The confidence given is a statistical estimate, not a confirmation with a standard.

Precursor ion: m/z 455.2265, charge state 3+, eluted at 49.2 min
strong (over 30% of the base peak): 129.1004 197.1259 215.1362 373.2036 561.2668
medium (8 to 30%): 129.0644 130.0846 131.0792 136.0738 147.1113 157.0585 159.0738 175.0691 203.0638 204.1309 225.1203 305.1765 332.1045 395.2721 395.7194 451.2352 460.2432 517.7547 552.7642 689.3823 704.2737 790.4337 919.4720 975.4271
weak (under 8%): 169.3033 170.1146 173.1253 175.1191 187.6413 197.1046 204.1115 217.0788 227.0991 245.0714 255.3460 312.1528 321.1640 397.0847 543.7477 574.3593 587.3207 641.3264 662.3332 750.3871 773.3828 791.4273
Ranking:
- EISDETDRITGK: 0.99
PTMs: none | Chemical formula: C55H94N16O24 | Calculated mass: 1362.6627 Da | Explained intensity: 57% | Cleavages seen: 9 of 11 | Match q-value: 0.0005 | Measured neutral mass: 1362.658 Da | Stretches of unproven order: E1-I2, R8-I9
Fragment annotation: 147.1113 [y1] | 204.1309 [y2] | 305.1765 [y3] | 574.3593 [y5] | 689.3823 [y6] | 790.4337 [y7] | 395.7194 [y7++] | 919.4720 [y8] | 460.2432 [y8++] | 517.7547 [y9++] | 561.2668 [y10++] | 129.1004 [y1-H2O] | 130.0846 [y1-NH3] | 451.2352 [y8-H2O++] | 552.7642 [y10-NH3++] | 225.1203 [b2-H2O] | 312.1528 [b3-H2O] | 215.1362 [a2] | 131.0792 [TG-CO internal] | 159.0738 [TG internal] | 175.0691 [SD-CO internal] | 203.0638 [SD internal] | 217.0788 [TD internal] | 245.0714 [DE internal] | 332.1045 [SDE internal]

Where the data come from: The peptides come from proteins digested with trypsin. Precursors were fragmented using HCD; instrument: Orbitrap Exploris 480.